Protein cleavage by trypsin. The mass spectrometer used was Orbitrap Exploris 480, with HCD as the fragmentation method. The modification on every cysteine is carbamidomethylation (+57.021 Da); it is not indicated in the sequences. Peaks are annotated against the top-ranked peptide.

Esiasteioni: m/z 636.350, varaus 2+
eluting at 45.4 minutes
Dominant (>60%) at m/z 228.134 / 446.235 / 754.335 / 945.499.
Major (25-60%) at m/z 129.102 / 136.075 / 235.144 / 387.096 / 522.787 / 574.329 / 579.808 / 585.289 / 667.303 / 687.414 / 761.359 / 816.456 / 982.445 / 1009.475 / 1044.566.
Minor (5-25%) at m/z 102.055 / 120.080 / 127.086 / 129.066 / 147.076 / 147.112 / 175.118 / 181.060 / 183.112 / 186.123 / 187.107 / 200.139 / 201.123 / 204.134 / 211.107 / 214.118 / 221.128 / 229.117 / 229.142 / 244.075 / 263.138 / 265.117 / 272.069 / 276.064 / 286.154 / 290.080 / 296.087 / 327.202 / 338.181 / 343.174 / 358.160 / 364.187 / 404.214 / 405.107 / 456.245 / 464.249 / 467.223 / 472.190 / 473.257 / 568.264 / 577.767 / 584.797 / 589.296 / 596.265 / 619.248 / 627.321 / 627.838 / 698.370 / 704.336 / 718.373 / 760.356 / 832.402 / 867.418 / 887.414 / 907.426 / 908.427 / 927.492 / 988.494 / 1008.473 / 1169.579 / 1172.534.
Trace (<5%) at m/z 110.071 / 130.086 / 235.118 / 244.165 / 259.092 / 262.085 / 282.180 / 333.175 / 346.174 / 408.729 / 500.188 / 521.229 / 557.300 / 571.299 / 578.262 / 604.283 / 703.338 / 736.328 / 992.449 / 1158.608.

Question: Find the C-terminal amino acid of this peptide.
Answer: R, that is, arginine.

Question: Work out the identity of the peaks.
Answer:
175.118: y1
446.235: y4
574.329: y5
687.414: y6
816.456: y7
408.729: y7 2+
945.499: y8
473.257: y8 2+
1044.566: y9
522.787: y9 2+
1158.608: y10
579.808: y10 2+
228.134: b2
327.202: b3
456.245: b4
585.289: b5
698.370: b6
557.300: y5-NH3
927.492: y8-H2O
464.249: y8-H2O 2+
571.299: y10-NH3 2+
211.107: b2-NH3
568.264: b5-NH3
200.139: a2
627.838: parent-NH3 2+
358.160: int VEE
102.055: imm(E)

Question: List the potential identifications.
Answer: LNVEEIKPSSR
ID confidence: near certain, 99%
Looks chimeric with: VYTFGNGQAEGK, 2+, precursor 635.81. Ions: y1 147.112, y2 204.134, b2 263.138, y3 333.175, b3 364.187, y4 404.214, y6 589.296, y7 703.338, y8 760.356, y9 907.426, y10 1008.473